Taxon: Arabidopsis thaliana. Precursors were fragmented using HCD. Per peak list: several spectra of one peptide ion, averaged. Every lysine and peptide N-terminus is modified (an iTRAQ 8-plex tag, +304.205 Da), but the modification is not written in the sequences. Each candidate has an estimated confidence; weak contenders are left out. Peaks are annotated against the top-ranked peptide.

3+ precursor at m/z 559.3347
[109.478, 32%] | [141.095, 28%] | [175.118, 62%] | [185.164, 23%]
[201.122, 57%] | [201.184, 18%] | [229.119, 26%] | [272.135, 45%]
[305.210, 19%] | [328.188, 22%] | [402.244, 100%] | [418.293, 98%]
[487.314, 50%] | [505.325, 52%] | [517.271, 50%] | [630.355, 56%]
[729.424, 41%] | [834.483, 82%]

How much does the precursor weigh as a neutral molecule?
The expression (m/z − 1.00728) × 3 evaluates to 1674.982 Da.

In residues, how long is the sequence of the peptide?
Peptide length = 12 residues.

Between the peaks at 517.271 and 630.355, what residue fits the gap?
The separation is 113.084, consistent with leucine or isoleucine (L/I) at residue mass 113.084.

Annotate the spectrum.
mz,ion
175.118,y(1)+ +R
402.244,y(3)+ +IN
517.271,y(4)+ +D
630.355,y(5)+ +I
729.424,y(6)+ +V
418.293,b(1)+ +L
505.325,b(2)+ +S
834.483,b(5)+ +LTD
272.135,y(2)-NH3+
487.314,b(2)-H2O+
201.122,internal SL
229.119,internal DI
328.188,internal DIV
305.210,intact tag

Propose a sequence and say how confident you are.
LSLTDIVIDINR (0.99)

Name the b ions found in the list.
b1, b2 and b5.

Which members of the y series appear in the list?
y1, y3, y4, y5 and y6.

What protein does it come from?
Large ribosomal subunit protein eL14z (RPL14A, Q9SIM4), residues 53 to 64; the same sequence is also encoded elsewhere (other genes: 1).